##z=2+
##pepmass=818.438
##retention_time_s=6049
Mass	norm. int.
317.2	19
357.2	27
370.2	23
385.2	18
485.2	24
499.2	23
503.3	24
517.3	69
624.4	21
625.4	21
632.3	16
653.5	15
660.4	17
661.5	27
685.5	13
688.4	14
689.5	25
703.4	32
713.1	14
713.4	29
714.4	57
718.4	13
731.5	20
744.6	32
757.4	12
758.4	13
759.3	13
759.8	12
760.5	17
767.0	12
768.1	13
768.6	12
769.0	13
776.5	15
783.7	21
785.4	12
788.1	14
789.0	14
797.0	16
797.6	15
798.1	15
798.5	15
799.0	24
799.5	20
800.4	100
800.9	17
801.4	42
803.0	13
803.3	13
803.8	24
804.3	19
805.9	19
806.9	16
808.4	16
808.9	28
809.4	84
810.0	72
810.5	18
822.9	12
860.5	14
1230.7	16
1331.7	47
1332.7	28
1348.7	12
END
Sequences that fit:
- [iTRAQ8plex]-TQLEENISELR (0.65)
- something else (0.35)
Precursor neutral mass: 1634.861 Da
Peak labels:
  517.3 b2-NH3+
  713.4 y6-H2O+
  731.5 y6+
  758.4 b4-H2O+
  759.3 b4-NH3+
  776.5 b4+
  809.4 parent-H2O++
  860.5 y7+
  1230.7 y10+
  1331.7 b9-NH3+
  1332.7 b9-NH3+ iso1
  1348.7 b9+

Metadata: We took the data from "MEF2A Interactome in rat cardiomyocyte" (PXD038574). Organism of origin: Rattus norvegicus. Experimental condition: strain: Sprague Dawley; material: primary neonatal cardiomyocytes; treatment: anti-Flag immunoprecipitation; medium: DMEM/F12 with 10% fetal bovine serum; mixed conditions: 3 Flag-MEF2A transfected and 3 non-transfected control IPs. The digest was prepared with trypsin. Tandem mass spectra were obtained on Orbitrap Fusion by means of CID fragmentation. Fragment masses are of low resolution, good to about 0.5 m/z.